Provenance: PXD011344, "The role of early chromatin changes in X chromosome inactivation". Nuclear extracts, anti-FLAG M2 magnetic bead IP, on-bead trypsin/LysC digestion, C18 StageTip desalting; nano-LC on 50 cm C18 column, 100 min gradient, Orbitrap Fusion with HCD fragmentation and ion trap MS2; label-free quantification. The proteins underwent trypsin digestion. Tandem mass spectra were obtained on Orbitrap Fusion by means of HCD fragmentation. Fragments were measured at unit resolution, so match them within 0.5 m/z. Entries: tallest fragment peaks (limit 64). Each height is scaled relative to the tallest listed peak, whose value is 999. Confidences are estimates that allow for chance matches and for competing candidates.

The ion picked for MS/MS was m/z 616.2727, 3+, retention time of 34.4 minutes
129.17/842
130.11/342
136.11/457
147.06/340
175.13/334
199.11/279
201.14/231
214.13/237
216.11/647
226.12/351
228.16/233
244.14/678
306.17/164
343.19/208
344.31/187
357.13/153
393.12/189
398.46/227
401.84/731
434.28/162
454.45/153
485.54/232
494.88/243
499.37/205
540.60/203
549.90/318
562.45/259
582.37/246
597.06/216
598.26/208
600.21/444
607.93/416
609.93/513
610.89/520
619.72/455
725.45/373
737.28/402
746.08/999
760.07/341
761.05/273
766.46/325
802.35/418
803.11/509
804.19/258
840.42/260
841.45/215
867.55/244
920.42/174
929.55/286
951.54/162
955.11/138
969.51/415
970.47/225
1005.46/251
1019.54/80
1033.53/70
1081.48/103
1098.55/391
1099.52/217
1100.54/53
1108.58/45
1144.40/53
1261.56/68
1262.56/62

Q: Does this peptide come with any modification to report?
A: No, none.

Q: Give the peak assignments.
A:
- y_1, 175.13
- y_2, 306.17
- y_3, 434.28
- y_4, 562.45
- y_5, 725.45
- y_6, 840.42
- y_7, 969.51
- y_7²⁺, 485.54
- y_8, 1098.55
- y_8²⁺, 549.90
- y_9, 1261.56
- y_11²⁺, 746.08
- y_12²⁺, 802.35
- b_2, 244.14
- b_3, 357.13
- y_8-NH3, 1081.48
- b_2-H2O, 226.12
- a_2, 216.11
- Y immonium, 136.11
- y_7 isotope, 970.47
- y_8 isotope, 1099.52
- y_9 isotope, 1262.56

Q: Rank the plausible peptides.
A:
* NEIDNYEEDYQKMR (prob. 0.90)

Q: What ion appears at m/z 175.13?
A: It is y_1 at m/z 175.13: the last residue (R), charge 1+.

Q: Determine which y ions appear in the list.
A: y1, y2, y3, y4, y5, y6, y7, y8, y9, y11 and y12.

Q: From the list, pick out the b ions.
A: b2 and b3.